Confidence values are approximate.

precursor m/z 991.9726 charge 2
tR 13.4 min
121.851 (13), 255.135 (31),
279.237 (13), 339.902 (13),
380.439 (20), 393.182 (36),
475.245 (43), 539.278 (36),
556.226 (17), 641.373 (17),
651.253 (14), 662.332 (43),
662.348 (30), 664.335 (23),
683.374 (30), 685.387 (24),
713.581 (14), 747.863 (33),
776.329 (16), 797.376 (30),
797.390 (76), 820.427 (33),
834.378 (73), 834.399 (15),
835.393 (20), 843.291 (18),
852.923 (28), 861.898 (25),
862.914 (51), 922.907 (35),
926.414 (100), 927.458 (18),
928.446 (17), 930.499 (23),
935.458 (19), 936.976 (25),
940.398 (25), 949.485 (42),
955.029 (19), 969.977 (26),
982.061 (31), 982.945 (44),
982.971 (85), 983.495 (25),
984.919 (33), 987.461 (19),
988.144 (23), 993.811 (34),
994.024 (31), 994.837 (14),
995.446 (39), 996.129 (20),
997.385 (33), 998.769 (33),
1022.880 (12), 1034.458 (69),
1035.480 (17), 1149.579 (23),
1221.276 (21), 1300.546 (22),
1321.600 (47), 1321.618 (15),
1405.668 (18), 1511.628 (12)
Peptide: GLLQRDHEAEGDSGKEEL
Match probability: 90%
Mods: none; Formula: C81H131N25O33; Calculated mass: 1981.9341 Da; Matched intensity: 33%; Bonds covered: 8 of 17; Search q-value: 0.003; Protein: Endoplasmic reticulum resident protein 27 (Erp27, Q9D8U3); Residues: 255-272; Residues whose order the peaks leave open: G1-D6, A9-E10, G11-D12, S13-K15
Fragment ions:
y6	662.332
y8 +GD	834.378
y10 +AE	1034.458
y12 +HE	1300.546
b6	683.374
b7 +H	820.427
b8 +E	949.485
b10 +AE	1149.579
b12 +GD	1321.618
b15(2+) +SGK	797.390
b16(2+) +E	861.898
b17(2+) +E	926.414
p-18(2+)	982.971

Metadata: The sample analysed here came from Mus musculus. Recorded for this sample: material: pancreas; extract: endogenous peptide extract. There was no protease digestion in this experiment. Measurements were performed with timsTOF HT as the instrument.